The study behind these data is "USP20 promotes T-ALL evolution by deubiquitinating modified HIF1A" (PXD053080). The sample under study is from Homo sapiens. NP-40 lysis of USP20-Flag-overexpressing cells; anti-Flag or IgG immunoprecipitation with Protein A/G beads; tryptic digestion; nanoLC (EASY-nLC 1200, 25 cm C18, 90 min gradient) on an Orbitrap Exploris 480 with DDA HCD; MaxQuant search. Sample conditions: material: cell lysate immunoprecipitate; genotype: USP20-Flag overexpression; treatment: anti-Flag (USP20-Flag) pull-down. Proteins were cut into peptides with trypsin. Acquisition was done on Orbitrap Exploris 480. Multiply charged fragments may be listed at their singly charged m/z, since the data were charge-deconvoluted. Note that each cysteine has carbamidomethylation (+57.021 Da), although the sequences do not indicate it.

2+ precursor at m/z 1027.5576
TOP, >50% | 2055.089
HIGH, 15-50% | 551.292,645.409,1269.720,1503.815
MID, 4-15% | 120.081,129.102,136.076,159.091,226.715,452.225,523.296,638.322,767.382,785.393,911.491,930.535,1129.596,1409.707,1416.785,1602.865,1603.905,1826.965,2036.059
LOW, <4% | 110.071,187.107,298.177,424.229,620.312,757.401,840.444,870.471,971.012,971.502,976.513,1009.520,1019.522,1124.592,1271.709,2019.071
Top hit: INSHVSFPLEGLDLRPFL 99%
Monoisotopic mass: 2053.0997 Da | Error: +0.5 ppm | Share of listed intensity explained: 58% | Species: Homo sapiens | Neutral mass: 2053.101 Da
Annotation: 110.071 is imm(H), 120.081 is imm(F), 187.107 is internal-VS, 424.229 is a(4), 452.225 is b(4), 523.296 is a(5), 551.292 is b(5), 620.312 is b(6)-H2O, 638.322 is b(6), 645.409 is y(5), 757.401 is a(7), 767.382 is b(7)-H2O, 785.393 is b(7), 870.471 is y(15)^2, 930.535 is y(8), 971.012 is y(17)^2, 1269.720 is y(11), 1409.707 is b(13), 1416.785 is y(12), 1503.815 is y(13), 1602.865 is y(14), 1826.965 is y(16)